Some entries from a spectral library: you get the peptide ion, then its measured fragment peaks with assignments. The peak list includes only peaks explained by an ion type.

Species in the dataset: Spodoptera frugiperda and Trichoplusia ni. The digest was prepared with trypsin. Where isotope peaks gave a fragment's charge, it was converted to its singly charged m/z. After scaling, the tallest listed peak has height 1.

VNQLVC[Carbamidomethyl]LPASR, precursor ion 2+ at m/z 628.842
    mz=141.102 int=0.26 int. PA-CO
    mz=169.097 int=0.53 int. PA
    mz=175.119 int=0.45 y1
    mz=186.123 int=0.25 a2
    mz=214.119 int=0.32 b2
    mz=243.109 int=0.27 int. NQ
    mz=244.141 int=0.60 y2-H2O
    mz=342.177 int=0.43 b3
    mz=413.215 int=0.22 y4-NH3
    mz=430.240 int=0.57 y4
    mz=543.326 int=0.20 y5
    mz=703.355 int=0.98 y6
    mz=802.423 int=1.00 y7
    mz=915.508 int=0.54 y8
    mz=1043.565 int=0.35 y9
Estimated confidence: 99%

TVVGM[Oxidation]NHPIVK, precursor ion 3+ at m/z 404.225
    mz=110.072 int=0.12 imm H
    mz=129.102 int=0.30 y1-H2O
    mz=130.086 int=0.19 y1-NH3
    mz=147.113 int=0.23 y1
    mz=157.097 int=0.04 int. VG
    mz=173.129 int=1.00 a2
    mz=183.149 int=0.04 int. PI-CO
    mz=201.123 int=0.19 b2
    mz=211.144 int=0.05 int. PI
    mz=246.181 int=0.10 y2
    mz=456.165 int=0.03 int. GM[Oxidation]NH
    mz=456.316 int=0.16 y4
    mz=593.377 int=0.03 y5
    mz=707.420 int=0.04 y6
    mz=790.458 int=0.03 y7-CH4SO
    mz=847.479 int=0.15 y8-CH4SO
    mz=911.475 int=0.13 y8
    mz=946.545 int=0.04 y9-CH4SO
    mz=1010.545 int=0.03 y9
Estimated confidence: 99%

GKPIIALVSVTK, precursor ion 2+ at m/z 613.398
    mz=129.102 int=1.00 y1-H2O
    mz=130.086 int=0.13 y1-NH3
    mz=147.113 int=0.20 y1
    mz=169.097 int=0.10 b2-NH3
    mz=186.124 int=0.26 b2
    mz=248.160 int=0.12 y2
    mz=298.211 int=0.06 int. IIA
    mz=324.228 int=0.16 int. PII
    mz=347.228 int=0.04 y3
    mz=395.265 int=0.18 int. PIIA
    mz=434.262 int=0.15 y4
    mz=508.348 int=0.12 int. PIIAL
    mz=533.330 int=0.12 y5
    mz=563.354 int=0.05 b6-NH3
    mz=607.418 int=0.06 int. PIIALV
    mz=646.413 int=0.14 y6
    mz=676.439 int=0.06 b7-NH3
    mz=717.451 int=0.32 y7
    mz=830.535 int=0.58 y8
    mz=943.617 int=0.14 y9
    mz=1040.672 int=0.38 y10
Estimated confidence: 99%